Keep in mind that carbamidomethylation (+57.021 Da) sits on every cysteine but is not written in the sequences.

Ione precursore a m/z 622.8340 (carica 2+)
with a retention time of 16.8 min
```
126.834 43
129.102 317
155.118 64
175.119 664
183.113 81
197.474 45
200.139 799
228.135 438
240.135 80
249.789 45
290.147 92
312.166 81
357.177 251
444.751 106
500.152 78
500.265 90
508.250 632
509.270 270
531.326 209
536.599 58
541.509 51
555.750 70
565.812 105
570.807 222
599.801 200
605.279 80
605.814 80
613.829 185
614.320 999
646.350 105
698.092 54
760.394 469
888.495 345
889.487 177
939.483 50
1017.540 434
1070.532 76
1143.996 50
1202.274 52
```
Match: NLEKNDIKDR - 99%
Precursor error: +1.1 ppm
Intensity explained: 67%
From protein: Histone-lysine N-methyltransferase SETD2 (SETD2, Q9BYW2)
Residues: 1392-1401
Order not fixed by the main ion series: I7-K8
Ions assigned:
614.320	prec-17^2+
200.139	a2
175.119	y1
760.394	y6
228.135	b2
1017.540	y8
888.495	y7
509.270	y8^2+
357.177	b3
531.326	y4
613.829	prec-18^2+
444.751	y7^2+
565.812	y9^2+
646.350	y5
290.147	y2
500.265	y8-18^2+

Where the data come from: organism=Homo sapiens. The protein sample was treated with trypsin for digestion. Acquired with HCD fragmentation.